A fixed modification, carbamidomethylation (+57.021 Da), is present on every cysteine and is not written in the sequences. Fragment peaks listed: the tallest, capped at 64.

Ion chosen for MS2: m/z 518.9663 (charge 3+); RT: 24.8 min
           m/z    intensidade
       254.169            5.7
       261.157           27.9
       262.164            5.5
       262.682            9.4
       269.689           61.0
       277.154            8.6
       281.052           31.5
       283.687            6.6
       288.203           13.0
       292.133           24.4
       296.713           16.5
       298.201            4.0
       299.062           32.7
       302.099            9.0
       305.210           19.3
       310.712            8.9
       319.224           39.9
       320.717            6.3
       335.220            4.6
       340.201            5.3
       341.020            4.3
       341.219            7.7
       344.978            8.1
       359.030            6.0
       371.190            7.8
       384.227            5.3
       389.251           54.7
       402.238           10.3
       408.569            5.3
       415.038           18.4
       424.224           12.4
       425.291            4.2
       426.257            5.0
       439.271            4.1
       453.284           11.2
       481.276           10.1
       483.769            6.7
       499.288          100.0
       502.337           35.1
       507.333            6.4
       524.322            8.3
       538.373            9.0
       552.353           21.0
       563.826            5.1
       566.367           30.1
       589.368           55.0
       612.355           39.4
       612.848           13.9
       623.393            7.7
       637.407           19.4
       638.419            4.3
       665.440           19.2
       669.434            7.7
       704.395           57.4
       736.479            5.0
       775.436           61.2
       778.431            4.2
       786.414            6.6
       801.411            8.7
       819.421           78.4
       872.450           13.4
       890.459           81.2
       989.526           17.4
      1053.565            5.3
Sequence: PKNLLVADDSLTIR (prob. 99%)
PTMs: none
Theoretical neutral mass: 1553.8777 Da
Mass error: -0.4 ppm
Share of listed intensity explained: 43%
Backbone bonds with an ion: 10 of 13
Observed mass: 1553.877 Da
Annotation: [(283.69, "b5²⁺"), (288.20, "y2"), (302.10, "int ADD"), (340.20, "b3"), (341.22, "int NLL"), (389.25, "y3"), (425.29, "a4"), (426.26, "b8²⁺"), (453.28, "b4"), (483.77, "b9²⁺"), (502.34, "y4"), (538.37, "a5"), (566.37, "b5"), (589.37, "y5"), (665.44, "b6"), (704.40, "y6"), (736.48, "b7"), (801.41, "y7-H2O"), (819.42, "y7"), (872.45, "y8-H2O"), (890.46, "y8"), (989.53, "y9"), (1053.57, "b10")]
Further peaks fit a co-eluting peptide: FIYLPPGTK/2 at m/z 518.30, with y4 402.24, b3 424.22, y5 499.29, y7 775.44

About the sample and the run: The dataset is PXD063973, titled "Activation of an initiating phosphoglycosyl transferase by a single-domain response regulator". Taxon: Myxococcus xanthus DK 1622. Conditions of this sample: strain: DK1622 background; material: cells. For digestion, trypsin was used. Instrument: Orbitrap Exploris 480 (fragmentation by HCD).